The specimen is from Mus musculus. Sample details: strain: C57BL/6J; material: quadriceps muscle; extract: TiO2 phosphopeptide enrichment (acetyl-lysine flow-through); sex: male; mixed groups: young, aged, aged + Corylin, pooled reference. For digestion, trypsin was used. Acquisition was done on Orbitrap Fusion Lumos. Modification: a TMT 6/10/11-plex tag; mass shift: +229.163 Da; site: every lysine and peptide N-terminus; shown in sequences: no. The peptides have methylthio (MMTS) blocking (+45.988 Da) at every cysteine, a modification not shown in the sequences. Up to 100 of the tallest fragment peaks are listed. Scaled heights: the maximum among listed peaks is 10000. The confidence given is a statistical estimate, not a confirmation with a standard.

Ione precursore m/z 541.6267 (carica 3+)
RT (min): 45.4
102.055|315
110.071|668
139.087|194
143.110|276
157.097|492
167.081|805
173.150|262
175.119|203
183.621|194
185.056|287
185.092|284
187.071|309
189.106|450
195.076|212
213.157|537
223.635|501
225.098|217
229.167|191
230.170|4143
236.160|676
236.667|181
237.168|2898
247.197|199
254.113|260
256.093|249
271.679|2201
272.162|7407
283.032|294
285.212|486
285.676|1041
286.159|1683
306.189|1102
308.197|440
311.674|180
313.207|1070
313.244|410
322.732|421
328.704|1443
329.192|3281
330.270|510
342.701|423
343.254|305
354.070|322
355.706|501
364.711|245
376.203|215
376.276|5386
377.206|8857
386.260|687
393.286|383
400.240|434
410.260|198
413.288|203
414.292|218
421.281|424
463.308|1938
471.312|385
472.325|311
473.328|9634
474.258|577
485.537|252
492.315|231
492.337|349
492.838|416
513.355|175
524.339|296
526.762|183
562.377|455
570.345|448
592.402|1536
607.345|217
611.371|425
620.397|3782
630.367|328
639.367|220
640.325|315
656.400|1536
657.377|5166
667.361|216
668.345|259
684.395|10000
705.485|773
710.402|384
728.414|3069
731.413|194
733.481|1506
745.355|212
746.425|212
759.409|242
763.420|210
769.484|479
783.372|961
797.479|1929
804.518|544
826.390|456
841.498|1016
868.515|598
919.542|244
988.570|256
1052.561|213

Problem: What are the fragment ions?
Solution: y1 = 376.28, y2 = 473.33, y2++ = 237.17, y3 = 640.33, y5 = 826.39, y7 = 1052.56, b1 = 377.21, b2 = 474.26, b4 = 684.40, b5 = 797.48, b6 = 868.52, y3-H3PO4++ = 271.68, y4-H3PO4 = 657.38, y4-H3PO4++ = 329.19, y5-H3PO4 = 728.41, y5-H3PO4++ = 364.71, y6-H3PO4 = 841.50, b2-CH4SO = 410.26, b4-CH4SO = 620.40, b5-CH4SO = 733.48, b6-CH4SO = 804.52, b7-CH4SO = 919.54, a4 = 656.40, a5 = 769.48, int(AD) = 187.07, int(DS[Phospho]) = 283.03, int(PPL) = 308.20, int(ADS[Phospho]) = 354.07, int(PPLI) = 421.28, int(PPLIA) = 492.32, int(PPLIAD) = 607.35, tag ion = 230.17

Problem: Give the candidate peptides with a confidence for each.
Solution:
#1 M[Oxidation]PPLIADS[Phospho]PK, probability 0.99

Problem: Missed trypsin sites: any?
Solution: There are none.